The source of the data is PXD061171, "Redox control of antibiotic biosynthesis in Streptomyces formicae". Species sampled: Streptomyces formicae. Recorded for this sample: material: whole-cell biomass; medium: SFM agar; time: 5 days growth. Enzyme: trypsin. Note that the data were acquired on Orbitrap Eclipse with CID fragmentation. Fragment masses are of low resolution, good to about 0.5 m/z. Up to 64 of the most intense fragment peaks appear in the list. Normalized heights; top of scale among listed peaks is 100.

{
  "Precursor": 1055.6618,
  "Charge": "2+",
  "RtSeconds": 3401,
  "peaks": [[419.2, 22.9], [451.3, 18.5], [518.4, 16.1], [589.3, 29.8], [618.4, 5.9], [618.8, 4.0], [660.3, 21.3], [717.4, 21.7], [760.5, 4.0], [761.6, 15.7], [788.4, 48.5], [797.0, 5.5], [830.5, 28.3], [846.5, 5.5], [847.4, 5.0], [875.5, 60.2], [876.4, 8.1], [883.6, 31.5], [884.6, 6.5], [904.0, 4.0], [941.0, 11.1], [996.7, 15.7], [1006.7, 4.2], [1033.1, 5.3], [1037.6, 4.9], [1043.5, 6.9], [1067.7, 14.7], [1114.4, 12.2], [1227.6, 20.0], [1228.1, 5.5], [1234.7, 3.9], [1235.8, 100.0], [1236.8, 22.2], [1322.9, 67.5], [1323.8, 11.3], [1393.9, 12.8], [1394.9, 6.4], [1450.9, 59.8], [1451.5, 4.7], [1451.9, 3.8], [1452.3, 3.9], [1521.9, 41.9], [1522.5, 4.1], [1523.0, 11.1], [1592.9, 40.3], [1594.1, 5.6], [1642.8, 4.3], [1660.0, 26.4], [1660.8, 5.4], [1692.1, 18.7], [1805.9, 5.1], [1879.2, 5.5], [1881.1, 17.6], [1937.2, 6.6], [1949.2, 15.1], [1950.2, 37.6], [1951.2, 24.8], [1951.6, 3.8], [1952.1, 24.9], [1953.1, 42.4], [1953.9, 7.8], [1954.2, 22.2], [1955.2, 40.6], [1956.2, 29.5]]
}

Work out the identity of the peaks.
419.2: b1; 451.3: y1; 518.4: b2; 589.3: b3; 618.4: y6^2+; 660.3: b4; 717.4: b5; 760.5: a6; 761.6: y10^2+; 788.4: b6; 797.0: y11^2+; 830.5: b12^2+; 846.5: y12^2+; 875.5: b7; 876.4: b7 isotope; 883.6: y2; 884.6: y2 isotope; 996.7: y3; 1043.5: b9; 1067.7: y4; 1227.6: b11; 1235.8: y6; 1236.8: y6 isotope; 1322.9: y7; 1323.8: y7 isotope; 1393.9: y8; 1394.9: y8 isotope; 1450.9: y9; 1521.9: y10; 1592.9: y11; 1594.1: y11 isotope; 1642.8: b12-NH3; 1660.0: b12; 1660.8: b12 isotope; 1692.1: y12

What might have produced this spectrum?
{"[+304.2071]-NVAAGASPAALK[+304.2071]K[+304.2071]": 0.99}

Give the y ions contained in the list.
y1, y2, y3, y4, y6, y7, y8, y9, y10, y11 and y12.

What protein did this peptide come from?
Chaperonin GroEL (groEL, A0A291QDT9), residues 105 to 117 (other genes whose proteins hold it: 1).

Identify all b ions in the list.
b1, b2, b3, b4, b5, b6, b7, b9, b11 and b12.